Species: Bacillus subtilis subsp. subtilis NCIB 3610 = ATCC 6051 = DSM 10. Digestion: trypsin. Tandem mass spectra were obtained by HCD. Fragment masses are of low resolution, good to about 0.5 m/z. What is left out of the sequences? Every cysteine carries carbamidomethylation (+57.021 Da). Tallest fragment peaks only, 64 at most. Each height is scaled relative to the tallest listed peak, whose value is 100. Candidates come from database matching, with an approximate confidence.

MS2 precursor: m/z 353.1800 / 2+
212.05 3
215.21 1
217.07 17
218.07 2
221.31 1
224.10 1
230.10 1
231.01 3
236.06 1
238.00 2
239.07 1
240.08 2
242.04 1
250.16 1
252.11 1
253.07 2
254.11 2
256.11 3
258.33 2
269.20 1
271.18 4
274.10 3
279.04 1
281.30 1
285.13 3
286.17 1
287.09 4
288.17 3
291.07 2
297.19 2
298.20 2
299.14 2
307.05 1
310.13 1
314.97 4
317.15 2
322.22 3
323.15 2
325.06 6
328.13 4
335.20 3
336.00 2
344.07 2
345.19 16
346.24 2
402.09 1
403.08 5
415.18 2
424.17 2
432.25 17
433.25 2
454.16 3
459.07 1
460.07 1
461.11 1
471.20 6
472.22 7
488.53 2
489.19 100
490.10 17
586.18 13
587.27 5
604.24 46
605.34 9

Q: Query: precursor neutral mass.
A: 704.345 Da, from (m/z − 1.00728) × 2.

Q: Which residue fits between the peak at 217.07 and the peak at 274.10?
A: The gap comes to 57.03. The residue that fits is glycine (G), residue mass 57.02.

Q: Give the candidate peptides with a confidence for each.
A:
1. TDGSGLR: firm, 99%

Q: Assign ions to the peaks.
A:
288.17	y(2)
345.19	y(3)
432.25	y(4)
489.19	y(5)
604.24	y(6)
217.07	b(2)
274.10	b(3)
271.18	y(2)-NH3
328.13	y(3)-NH3
471.20	y(5)-H2O
472.22	y(5)-NH3
586.18	y(6)-H2O
256.11	b(3)-H2O
433.25	y(4) isotope
490.10	y(5) isotope
605.34	y(6) isotope

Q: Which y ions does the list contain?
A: y2, y3, y4, y5 and y6.

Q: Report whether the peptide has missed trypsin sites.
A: The peptide contains none.